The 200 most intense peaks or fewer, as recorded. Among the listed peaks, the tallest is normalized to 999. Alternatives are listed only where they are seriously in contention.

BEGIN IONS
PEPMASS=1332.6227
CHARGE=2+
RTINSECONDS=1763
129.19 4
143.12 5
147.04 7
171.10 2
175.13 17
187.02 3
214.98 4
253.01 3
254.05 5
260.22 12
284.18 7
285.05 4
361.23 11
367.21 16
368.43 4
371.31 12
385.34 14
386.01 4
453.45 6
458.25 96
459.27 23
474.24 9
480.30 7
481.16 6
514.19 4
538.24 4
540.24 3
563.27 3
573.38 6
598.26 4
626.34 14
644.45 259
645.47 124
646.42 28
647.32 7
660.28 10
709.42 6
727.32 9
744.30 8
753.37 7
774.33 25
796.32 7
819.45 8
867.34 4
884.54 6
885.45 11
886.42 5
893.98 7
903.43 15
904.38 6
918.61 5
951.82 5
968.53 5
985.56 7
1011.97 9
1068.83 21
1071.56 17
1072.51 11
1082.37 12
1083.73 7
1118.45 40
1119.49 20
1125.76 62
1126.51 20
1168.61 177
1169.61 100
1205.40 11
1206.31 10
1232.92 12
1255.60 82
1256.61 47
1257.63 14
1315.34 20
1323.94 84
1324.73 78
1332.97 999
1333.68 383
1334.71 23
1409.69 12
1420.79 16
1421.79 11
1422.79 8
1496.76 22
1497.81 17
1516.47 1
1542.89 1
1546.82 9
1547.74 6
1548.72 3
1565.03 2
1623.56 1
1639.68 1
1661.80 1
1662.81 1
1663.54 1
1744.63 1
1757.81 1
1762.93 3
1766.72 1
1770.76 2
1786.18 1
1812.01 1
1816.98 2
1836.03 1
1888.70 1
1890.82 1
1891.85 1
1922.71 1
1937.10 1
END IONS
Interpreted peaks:
1168.61 y(11)
1169.61 y(11)+i
458.25 y(4)
1323.94 precursor-H2O^2
1255.60 y(12)
1125.76 y(21)^2
1256.61 y(12)+i
1118.45 b(11)
774.33 y(7)
459.27 y(4)+i
1496.76 b(14)
1068.83 y(20)^2
1119.49 b(11)+i
1071.56 y(10)
175.13 y(1)
1497.81 b(14)+i
903.43 y(8)
626.34 b(6)-NH3
1409.69 b(13)
371.31 y(3)
1072.51 y(10)+i
660.28 y(6)
1546.82 y(14)
727.32 b(7)-NH3
744.30 b(7)
985.56 b(10)-H2O
884.54 b(9)-H2O
904.38 y(8)+i
1547.74 y(14)+i
573.38 y(5)
Leading candidate: LSVDNNTSATDYKSPPAENSDSPVR (prob. 0.99)
Mods: none
Molecular formula: C110H174N32O45
Error: -0.1 ppm
Backbone bonds with an ion: 14 of 24
From protein: Supervillin (Svil, Q8K4L3)
Precursor neutral mass: 2663.231 Da
Residues the ladder does not order: L1-D4, N6-T7, S8-D11, Y12-K13, P16-A17, P23-V24

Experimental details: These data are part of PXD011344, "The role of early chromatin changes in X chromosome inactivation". Sample from Mus musculus. Digestion enzyme: trypsin. The instrument in this experiment was Orbitrap Fusion; ions were fragmented by HCD. MS2 resolution: low (0.5 m/z tolerance).